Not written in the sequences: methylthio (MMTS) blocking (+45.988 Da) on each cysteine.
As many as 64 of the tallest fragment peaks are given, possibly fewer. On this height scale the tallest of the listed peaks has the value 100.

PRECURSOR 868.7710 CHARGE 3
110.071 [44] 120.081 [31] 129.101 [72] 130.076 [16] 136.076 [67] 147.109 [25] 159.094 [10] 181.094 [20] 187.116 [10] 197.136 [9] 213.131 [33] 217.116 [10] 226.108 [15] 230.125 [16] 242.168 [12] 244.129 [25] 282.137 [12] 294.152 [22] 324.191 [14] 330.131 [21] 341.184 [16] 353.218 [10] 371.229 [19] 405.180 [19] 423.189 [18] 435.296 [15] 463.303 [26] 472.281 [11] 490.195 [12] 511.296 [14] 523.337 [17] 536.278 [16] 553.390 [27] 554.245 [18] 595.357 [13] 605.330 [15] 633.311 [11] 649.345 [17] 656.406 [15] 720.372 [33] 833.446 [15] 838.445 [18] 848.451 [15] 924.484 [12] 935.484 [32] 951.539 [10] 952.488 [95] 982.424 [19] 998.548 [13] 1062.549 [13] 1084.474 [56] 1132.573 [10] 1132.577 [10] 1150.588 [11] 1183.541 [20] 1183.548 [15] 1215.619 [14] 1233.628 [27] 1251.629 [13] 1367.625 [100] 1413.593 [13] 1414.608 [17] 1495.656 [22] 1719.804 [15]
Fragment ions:
| m/z | ion |
|---|---|
| 294.152 | y2 +M(ox)K |
| 423.189 | y3 +E |
| 536.278 | y4 +I |
| 1062.549 | y9 |
| 463.303 | b4 |
| 838.445 | b7 +PDY |
| 952.488 | b8 +N |
| 1150.588 | b10 +PT |
| 1251.629 | b11 +T |
| 129.101 | y1-H2O |
| 405.180 | y3-H2O |
| 998.548 | y9-CH4SO |
| 1132.577 | b10-H2O |
| 1233.628 | b11-H2O |
| 490.195 | PDYN internal |
| 110.071 | immonium H |
| 136.076 | immonium Y |
Top hit: VIIHPDYNPTTYQNDIALIEM(ox)K - high, 90%
Elemental formula: C117H182N28O37S
Mass error: -1.1 ppm
Backbone bonds with an ion: 9 of 21
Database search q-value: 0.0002

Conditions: Sample organism: Acipenser baerii. Seminal plasma by double centrifugation, 3 kDa concentration; TCEP reduction, MMTS alkylation, trypsin digestion, HLB desalting; Evosep One with C18 column, Orbitrap Exploris 480 DDA HCD, four MS1 ranges (350-600, 600-800, 800-1400, 350-1400 m/z). Sample details: material: seminal plasma; treatment: LH-RH injection. Proteolytic enzyme: trypsin. Tandem mass spectra were obtained on Orbitrap Exploris 480.